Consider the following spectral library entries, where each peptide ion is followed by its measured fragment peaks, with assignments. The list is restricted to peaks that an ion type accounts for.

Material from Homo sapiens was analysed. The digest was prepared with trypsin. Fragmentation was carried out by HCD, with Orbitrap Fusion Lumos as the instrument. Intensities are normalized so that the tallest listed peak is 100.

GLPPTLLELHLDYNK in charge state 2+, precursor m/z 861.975
143.12 (6) [a2]
147.11 (4) [y1]
171.11 (5) [b2]
195.11 (2) [int PP]
261.16 (9) [y2]
268.17 (3) [b3]
296.16 (5) [int PPT]
365.22 (2) [b4]
409.24 (5) [int LPPT]
424.22 (11) [y3]
522.33 (4) [int PPTLL]
539.25 (8) [y4]
579.35 (2) [b6]
651.37 (7) [int PPTLLE]
652.33 (6) [y5]
679.87 (3) [y11++]
728.40 (13) [y12++]
728.90 (13) [y12++ M+1]
767.92 (8) [y13-H2O++]
768.41 (13) [y13-NH3++]
776.92 (95) [y13++]
777.42 (100) [y13++ M+1]
789.39 (8) [y6]
902.48 (7) [y7]
1031.51 (9) [y8]
1144.60 (10) [y9]
1257.68 (4) [y10]
1358.73 (5) [y11]
1437.77 (2) [y12-H2O]
1438.76 (2) [y12-NH3]
1455.78 (21) [y12]
1552.83 (4) [y13]
Chance of being right: 0.99

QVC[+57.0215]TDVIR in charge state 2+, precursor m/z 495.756
101.07 (10) [a1]
133.04 (26) [immonium C(cam)]
158.09 (3) [y1-NH3]
175.12 (32) [y1]
200.14 (28) [a2]
210.12 (13) [b2-H2O]
211.11 (8) [b2-NH3]
228.13 (8) [b2]
288.20 (14) [y2]
370.15 (4) [b3-H2O]
371.14 (8) [b3-NH3]
373.19 (4) [y6-H2O++]
377.11 (5) [int C[+57.0215]TD]
382.19 (9) [y6++]
387.27 (27) [y3]
476.18 (3) [int VC[+57.0215]TD]
486.75 (72) [prec-H2O++]
502.30 (33) [y4]
586.23 (7) [b5-H2O]
603.35 (50) [y5]
685.30 (5) [b6-H2O]
746.35 (5) [y6-NH3]
763.38 (100) [y6]
862.44 (10) [y7]
Chance of being right: 0.99

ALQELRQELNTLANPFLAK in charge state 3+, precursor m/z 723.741
157.13 (56) [a2]
185.13 (24) [b2]
187.14 (7) [int TL-CO]
215.14 (6) [int TL]
216.10 (12) [int NT]
217.13 (8) [int PF-CO]
218.15 (14) [y2]
242.15 (7) [int LQ]
245.13 (11) [int PF]
258.11 (9) [int QE]
313.19 (10) [b3]
331.23 (14) [y3]
358.21 (13) [int PFL]
359.17 (6) [int NPF]
429.25 (8) [int PFLA]
430.21 (7) [int ANPF]
442.23 (9) [b4]
484.76 (12) [b8++]
527.30 (7) [int QELR]
575.36 (60) [y5]
639.85 (15) [b11-H2O++]
648.85 (17) [b11++]
689.40 (35) [y6]
711.42 (13) [b6]
760.44 (100) [y7]
839.47 (7) [b7]
855.99 (7) [y15-NH3++]
864.49 (10) [y15++]
865.00 (12) [y15++ M+1]
873.52 (39) [y8]
920.51 (15) [y16-NH3++]
929.02 (19) [y16++]
929.52 (24) [y16++ M+1]
940.52 (9) [a8]
968.52 (59) [b8]
974.57 (26) [y9]
984.04 (11) [y17-H2O++]
984.54 (28) [y17-NH3++]
993.04 (26) [y17++]
1070.60 (7) [y10-H2O]
1071.59 (8) [y10-NH3]
1081.60 (38) [b9]
1088.61 (29) [y10]
1195.64 (17) [b10]
1278.68 (9) [b11-H2O]
1296.69 (14) [b11]
Chance of being right: 0.99